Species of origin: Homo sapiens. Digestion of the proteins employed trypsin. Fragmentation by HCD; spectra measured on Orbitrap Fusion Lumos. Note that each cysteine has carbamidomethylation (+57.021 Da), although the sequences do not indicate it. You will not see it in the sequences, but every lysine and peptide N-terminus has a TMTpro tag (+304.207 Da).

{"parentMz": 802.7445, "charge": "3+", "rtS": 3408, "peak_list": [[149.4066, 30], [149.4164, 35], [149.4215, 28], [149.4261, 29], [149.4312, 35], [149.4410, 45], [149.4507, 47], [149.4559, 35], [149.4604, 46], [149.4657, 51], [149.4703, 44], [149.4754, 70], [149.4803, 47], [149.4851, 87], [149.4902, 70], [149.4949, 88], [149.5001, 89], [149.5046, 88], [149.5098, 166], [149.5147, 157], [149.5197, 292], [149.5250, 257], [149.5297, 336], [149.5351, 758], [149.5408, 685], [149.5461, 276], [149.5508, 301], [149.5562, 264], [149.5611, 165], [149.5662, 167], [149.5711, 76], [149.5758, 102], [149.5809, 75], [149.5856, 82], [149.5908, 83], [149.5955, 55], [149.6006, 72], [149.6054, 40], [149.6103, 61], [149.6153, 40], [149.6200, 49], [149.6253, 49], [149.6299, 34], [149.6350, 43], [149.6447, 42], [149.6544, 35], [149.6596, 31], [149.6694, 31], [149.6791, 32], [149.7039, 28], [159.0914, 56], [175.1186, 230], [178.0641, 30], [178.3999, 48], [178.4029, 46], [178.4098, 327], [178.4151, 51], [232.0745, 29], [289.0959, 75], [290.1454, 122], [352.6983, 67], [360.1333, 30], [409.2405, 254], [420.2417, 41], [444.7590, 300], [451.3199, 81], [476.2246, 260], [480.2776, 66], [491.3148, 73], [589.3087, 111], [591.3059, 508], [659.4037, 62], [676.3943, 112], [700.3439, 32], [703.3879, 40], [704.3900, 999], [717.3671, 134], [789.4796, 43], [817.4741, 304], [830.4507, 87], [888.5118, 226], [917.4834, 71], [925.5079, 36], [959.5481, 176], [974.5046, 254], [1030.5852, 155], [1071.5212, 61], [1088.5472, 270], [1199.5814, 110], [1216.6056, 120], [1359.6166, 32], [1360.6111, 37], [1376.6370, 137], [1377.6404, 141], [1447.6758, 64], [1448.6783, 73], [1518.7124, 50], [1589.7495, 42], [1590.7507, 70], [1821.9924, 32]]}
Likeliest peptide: DGNLIAAACQNGSIQIWDR
How sure: 99%
Modified residues: only the fixed ones; Calculated monoisotopic mass: 2405.2082 Da; Mass error: +1.4 ppm; Cleavages seen: 17 of 18; Protein match: WD repeat-containing protein 70 (WDR70, Q9NW82)
Fragment assignments:
175.1186 y1 +R
290.1454 y2 +D
476.2246 y3 +W
589.3087 y4 +I
717.3671 y5 +Q
830.4507 y6 +I
917.4834 y7 +S
974.5046 y8 +G
1088.5472 y9 +N
1216.6056 y10 +Q
1376.6370 y11 +C
1447.6758 y12 +A
1518.7124 y13 +A
1589.7495 y14 +A
420.2417 b1 +D
591.3059 b3 +GN
704.3900 b4 +L
817.4741 b5 +I
888.5118 b6 +A
959.5481 b7 +A
1030.5852 b8 +A
700.3439 y5-NH3
1071.5212 y9-NH3
1199.5814 y10-NH3
1359.6166 y11-NH3
676.3943 a4
789.4796 a5
360.1333 int. ACQ
159.0914 W immonium
1360.6111 y11-NH3 M+1
1377.6404 y11 M+1
1448.6783 y12 M+1
1590.7507 y14 M+1